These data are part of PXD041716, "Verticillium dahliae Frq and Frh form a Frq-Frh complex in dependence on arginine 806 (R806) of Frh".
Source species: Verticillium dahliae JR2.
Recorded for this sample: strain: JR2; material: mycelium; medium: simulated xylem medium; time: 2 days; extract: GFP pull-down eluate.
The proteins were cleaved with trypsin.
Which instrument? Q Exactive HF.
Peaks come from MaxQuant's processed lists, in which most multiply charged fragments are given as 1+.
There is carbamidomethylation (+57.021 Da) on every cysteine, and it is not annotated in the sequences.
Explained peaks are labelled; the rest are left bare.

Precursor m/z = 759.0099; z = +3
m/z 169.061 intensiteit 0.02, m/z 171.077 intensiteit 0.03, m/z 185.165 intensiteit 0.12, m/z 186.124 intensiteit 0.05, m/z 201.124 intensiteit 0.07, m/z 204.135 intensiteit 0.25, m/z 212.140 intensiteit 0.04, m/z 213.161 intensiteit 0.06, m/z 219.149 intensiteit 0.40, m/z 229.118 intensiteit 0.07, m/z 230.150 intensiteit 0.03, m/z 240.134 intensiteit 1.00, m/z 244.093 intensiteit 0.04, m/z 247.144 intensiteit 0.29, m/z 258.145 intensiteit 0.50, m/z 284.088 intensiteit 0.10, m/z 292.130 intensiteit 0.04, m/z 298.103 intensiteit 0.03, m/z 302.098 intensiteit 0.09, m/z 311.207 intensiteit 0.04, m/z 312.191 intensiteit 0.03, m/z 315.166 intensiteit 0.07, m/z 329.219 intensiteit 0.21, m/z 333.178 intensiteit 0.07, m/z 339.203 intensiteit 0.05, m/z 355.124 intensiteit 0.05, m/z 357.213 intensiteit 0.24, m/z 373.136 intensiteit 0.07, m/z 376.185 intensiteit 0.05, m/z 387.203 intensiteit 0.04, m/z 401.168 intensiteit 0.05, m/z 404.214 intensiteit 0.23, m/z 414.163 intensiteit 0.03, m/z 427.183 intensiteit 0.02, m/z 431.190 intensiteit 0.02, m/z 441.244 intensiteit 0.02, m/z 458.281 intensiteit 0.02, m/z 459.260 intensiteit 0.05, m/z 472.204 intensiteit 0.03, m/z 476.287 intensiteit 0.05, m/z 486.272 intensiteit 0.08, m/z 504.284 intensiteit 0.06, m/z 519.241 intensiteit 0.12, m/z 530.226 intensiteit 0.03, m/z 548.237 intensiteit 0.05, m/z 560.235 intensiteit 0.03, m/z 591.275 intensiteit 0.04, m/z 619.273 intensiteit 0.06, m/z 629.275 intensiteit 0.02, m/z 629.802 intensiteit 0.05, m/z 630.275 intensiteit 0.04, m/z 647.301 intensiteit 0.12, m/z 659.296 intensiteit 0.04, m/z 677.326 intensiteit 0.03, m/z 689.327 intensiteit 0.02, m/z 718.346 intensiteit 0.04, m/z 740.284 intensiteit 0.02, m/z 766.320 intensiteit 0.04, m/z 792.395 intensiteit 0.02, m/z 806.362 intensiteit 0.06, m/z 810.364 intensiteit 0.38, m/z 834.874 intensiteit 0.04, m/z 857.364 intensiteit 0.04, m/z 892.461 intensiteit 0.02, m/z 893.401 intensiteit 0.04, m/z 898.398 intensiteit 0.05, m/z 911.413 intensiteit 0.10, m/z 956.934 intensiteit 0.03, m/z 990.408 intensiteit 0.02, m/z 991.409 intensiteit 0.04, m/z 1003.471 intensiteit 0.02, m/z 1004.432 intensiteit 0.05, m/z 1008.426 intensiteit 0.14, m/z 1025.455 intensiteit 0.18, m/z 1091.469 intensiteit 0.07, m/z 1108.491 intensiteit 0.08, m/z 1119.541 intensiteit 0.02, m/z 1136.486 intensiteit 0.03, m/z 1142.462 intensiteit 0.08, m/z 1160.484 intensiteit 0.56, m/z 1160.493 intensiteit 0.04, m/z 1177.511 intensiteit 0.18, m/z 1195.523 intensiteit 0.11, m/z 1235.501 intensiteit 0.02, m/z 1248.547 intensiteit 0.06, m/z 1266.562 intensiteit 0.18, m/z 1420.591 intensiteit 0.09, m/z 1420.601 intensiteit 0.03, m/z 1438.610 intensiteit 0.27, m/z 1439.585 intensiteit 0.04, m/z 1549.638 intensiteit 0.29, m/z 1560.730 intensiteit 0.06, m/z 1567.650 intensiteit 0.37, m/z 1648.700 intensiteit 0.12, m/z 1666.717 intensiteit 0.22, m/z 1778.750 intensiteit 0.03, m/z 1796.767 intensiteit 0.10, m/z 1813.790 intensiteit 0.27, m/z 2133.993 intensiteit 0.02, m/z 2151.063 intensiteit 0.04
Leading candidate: no peptide assigned